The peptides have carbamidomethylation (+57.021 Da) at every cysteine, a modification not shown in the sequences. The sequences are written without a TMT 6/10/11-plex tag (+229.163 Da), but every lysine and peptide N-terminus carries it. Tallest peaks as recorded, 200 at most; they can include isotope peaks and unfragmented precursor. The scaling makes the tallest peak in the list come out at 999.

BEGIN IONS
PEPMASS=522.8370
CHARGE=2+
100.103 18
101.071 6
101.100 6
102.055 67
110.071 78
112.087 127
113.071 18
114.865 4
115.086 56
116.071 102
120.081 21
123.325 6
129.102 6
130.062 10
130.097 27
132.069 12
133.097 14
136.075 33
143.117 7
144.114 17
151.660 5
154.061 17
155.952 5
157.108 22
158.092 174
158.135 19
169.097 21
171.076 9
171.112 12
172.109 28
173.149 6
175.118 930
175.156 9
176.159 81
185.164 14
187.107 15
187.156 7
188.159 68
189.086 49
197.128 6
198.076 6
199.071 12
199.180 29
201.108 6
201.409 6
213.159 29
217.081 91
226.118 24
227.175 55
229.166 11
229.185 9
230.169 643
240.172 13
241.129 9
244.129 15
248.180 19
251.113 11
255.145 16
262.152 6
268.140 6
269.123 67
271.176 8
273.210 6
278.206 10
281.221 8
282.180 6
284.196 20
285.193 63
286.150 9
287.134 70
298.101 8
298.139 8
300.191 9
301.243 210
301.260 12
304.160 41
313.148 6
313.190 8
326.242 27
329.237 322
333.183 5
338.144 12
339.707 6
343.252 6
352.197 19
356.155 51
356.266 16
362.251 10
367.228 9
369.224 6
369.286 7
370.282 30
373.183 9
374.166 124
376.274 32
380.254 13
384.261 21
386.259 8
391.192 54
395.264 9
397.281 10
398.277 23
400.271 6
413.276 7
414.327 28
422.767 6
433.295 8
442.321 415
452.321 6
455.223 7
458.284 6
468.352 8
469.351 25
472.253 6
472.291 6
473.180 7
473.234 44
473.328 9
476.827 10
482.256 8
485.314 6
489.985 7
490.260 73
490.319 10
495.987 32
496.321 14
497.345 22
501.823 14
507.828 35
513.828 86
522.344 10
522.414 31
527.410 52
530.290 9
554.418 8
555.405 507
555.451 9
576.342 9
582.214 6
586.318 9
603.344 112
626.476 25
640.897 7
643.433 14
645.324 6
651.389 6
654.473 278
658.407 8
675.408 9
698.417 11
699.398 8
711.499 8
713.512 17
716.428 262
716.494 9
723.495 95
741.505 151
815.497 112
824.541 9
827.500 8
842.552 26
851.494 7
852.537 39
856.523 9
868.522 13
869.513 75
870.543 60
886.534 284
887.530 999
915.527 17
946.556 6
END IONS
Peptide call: VLIVSER
Conf.: 0.50
Alternative assignments: VLLVSER (confidence 0.50)
Observed mass: 1043.659 Da
Interpreted peaks (top candidate):
| m/z | ion |
|---|---|
| 102.055 | imm. E |
| 112.087 | imm. R-NH3 |
| 157.108 | y1-H2O |
| 158.092 | y1-NH3 |
| 169.097 | internal VS-H2O |
| 175.118 | y1 |
| 185.164 | internal IV-CO |
| 187.107 | internal VS |
| 189.086 | internal SE-CO |
| 199.071 | internal SE-H2O |
| 199.180 | internal LI-CO |
| 213.159 | internal IV |
| 217.081 | internal SE |
| 227.175 | internal LI |
| 230.169 | intact tag |
| 282.180 | internal IVS-H2O |
| 286.150 | y2-H2O |
| 287.134 | y2-NH3 |
| 300.191 | internal IVS |
| 301.243 | a1 |
| 304.160 | y2 |
| 326.242 | internal LIV |
| 329.237 | b1 |
| 373.183 | y3-H2O |
| 374.166 | y3-NH3 |
| 391.192 | y3 |
| 413.276 | internal LIVS |
| 414.327 | a2 |
| 442.321 | b2 |
| 472.253 | y4-H2O |
| 473.234 | y4-NH3 |
| 490.260 | y4 |
| 513.828 | p-H2O^2 |
| 527.410 | a3 |
| 555.405 | b3 |
| 586.318 | y5-NH3 |
| 603.344 | y5 |
| 626.476 | a4 |
| 654.473 | b4 |
| 698.417 | y6-H2O |
| 699.398 | y6-NH3 |
| 713.512 | a5 |
| 716.428 | y6 |
| 723.495 | b5-H2O |
| 741.505 | b5 |
| 842.552 | a6 |
| 852.537 | b6-H2O |
| 870.543 | b6 |

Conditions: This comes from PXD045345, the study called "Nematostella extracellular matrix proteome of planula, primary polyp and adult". Taxon: Nematostella vectensis. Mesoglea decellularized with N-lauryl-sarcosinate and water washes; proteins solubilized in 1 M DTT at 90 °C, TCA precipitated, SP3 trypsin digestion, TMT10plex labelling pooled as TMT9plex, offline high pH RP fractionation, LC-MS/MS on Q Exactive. Recorded for this sample: material: decellularized mesoglea (extracellular matrix). Proteins were digested with trypsin. The mass spectrometer was Q Exactive.